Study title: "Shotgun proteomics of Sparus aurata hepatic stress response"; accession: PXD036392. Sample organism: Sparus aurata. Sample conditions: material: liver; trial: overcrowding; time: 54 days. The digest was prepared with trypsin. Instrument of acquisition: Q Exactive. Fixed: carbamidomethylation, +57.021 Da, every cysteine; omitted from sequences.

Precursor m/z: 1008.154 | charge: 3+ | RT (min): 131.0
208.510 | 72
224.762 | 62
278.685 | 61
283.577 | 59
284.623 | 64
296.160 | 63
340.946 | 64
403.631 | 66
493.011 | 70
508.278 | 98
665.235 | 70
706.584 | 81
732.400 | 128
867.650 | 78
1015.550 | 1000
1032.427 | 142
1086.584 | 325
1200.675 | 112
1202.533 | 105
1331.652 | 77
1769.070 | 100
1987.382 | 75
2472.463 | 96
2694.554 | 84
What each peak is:
  508.28 y9(2+)
  732.40 y6
  1015.55 y9
  1032.43 b10
  1086.58 y10
  1202.53 b12
Match: VSEMGEEGNVVAMSQFQLAPSVIQSQTR
Match confidence: about even
Runners-up: n/a